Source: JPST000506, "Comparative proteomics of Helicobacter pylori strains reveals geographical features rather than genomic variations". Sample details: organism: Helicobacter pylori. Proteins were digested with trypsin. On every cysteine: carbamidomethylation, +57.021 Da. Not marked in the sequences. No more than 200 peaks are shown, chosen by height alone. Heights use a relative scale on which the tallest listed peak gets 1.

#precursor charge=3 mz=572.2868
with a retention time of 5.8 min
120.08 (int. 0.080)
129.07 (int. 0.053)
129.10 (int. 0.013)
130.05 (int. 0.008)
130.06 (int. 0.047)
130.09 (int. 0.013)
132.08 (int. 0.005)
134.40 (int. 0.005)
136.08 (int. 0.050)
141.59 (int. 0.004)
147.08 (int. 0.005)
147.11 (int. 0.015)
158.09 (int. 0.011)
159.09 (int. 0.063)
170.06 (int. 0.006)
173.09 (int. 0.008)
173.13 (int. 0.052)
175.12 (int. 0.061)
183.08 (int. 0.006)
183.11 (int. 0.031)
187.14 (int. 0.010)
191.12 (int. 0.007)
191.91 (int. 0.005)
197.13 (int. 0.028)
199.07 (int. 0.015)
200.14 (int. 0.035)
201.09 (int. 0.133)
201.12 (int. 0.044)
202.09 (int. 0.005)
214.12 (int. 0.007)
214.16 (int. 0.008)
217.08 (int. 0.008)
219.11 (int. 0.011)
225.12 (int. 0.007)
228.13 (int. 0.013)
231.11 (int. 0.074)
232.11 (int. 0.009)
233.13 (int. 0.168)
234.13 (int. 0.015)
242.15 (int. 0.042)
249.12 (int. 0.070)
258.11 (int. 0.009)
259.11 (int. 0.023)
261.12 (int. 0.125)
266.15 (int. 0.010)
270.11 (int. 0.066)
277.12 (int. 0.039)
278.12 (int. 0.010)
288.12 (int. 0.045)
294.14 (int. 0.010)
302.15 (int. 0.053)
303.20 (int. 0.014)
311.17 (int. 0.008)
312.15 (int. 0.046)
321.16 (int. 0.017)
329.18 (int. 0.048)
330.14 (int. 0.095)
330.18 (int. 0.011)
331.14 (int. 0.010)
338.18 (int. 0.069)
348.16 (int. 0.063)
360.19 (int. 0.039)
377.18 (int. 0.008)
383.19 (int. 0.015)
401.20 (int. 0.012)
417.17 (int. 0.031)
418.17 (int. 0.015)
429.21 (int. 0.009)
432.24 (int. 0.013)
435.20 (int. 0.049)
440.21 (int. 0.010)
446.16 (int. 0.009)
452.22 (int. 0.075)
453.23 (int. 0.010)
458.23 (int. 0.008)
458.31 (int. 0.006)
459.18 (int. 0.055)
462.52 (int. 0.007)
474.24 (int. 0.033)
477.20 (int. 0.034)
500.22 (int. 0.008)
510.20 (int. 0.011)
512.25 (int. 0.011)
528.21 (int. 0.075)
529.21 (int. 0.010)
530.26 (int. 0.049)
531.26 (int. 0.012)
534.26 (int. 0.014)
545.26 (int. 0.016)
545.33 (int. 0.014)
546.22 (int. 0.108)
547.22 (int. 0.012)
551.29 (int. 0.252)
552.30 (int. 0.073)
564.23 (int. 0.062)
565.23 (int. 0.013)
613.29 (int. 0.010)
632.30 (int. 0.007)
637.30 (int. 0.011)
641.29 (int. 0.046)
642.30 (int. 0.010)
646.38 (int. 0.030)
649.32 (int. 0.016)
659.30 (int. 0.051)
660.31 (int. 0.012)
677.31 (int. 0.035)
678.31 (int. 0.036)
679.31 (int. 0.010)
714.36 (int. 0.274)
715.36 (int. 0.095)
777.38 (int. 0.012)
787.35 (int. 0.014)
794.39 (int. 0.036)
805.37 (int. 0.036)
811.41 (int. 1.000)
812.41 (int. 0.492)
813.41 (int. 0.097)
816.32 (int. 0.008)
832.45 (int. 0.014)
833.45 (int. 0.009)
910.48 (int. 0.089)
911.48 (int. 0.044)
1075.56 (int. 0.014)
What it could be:
1. EFAESIQVPYVNYR (99%)
Chemical formula: C79H115N19O24
Theoretical neutral mass: 1713.8362 Da
Error: +1.4 ppm
Bond coverage: 12 of 13
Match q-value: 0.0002
Protein: Small ribosomal subunit protein uS2 (rpsB, P56009)
Taxon: Helicobacter pylori
Observed mass: 1713.839 Da
What each peak is:
mz,ion
811.41,y6
812.41,y6 isotope
714.36,y5
551.29,y4
233.13,PY-CO internal
201.09,AE internal
261.12,PY internal
546.22,b5-H2O
813.41,y6 2nd isotope
330.14,b3-H2O
715.36,y5 isotope
910.48,y7
120.08,imm. F
452.22,y3
552.30,y4 isotope
249.12,a2
338.18,y2
270.11,AES-H2O internal
348.16,b3
564.23,b5
175.12,y1
173.13,SI-CO internal
659.30,b6-H2O
136.08,imm. Y
435.20,y3-NH3
329.18,SIQ internal
288.12,AES internal
201.12,SI internal
911.48,y7 isotope
242.15,IQ internal
277.12,b2
360.19,VPY internal
794.39,y6-NH3
805.37,b7
200.14,QV-CO internal
677.31,b6
477.20,b4
474.24,PYVN internal
183.11,SI-H2O internal
197.13,VP internal
259.11,b2-H2O
321.16,y2-NH3
649.32,a6
234.13,PY-CO internal isotope
199.07,ES-H2O internal
534.26,y4-NH3
228.13,QV internal
565.23,b5 isotope
547.22,b5-H2O isotope
401.20,AESI internal
660.31,b6-H2O isotope
777.38,a7
219.11,FA internal
330.18,SIQ internal isotope
158.09,y1-NH3
637.30,PYVNY internal
331.14,b3-H2O isotope
278.12,NY internal
453.23,y3 isotope
377.18,YVN internal
214.16,IQ-CO internal
458.23,ESIQ internal
217.08,ES internal
311.17,SIQ-H2O internal
173.09,AE-CO internal
214.12,VN internal
191.12,FA-CO internal
183.08,AE-H2O internal
202.09,AE internal isotope